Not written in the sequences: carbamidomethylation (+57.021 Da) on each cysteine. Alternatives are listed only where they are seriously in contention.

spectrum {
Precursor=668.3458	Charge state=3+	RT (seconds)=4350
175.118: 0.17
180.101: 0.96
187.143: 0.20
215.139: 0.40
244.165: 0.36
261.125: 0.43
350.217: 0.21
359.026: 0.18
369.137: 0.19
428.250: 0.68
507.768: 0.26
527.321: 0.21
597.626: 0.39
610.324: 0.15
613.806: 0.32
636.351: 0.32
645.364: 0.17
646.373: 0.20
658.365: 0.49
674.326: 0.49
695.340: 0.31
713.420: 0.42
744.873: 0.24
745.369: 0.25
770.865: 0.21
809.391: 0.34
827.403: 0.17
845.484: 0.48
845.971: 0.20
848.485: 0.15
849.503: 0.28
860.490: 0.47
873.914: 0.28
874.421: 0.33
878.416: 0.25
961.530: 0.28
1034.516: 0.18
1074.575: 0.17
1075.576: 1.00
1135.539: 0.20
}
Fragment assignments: 175.118 y(1) +R | 658.365 y(5) | 770.865 y(12)²⁺ | 827.403 y(13)²⁺ +L | 597.626 y(14)³⁺ +H | 350.217 b(3) +LVH
First choice: LVHLWNSETHQPLWSR (0.90)
Mods: none | Molecular formula: C92H135N27O24 | Precursor mass error: -0.9 ppm | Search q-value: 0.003 | Stretches of unproven order: L1-V2, W5-Q11, P12-S15

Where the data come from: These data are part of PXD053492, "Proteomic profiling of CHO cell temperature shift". Sample origin: Cricetulus griseus. The sample: strain: CHO-K1 (monoclonal antibody producing); material: cells; medium: SFM-II; treatment: temperature shift to 31 °C. Cleaved with trypsin. Instrument = Orbitrap Eclipse; fragmentation = HCD.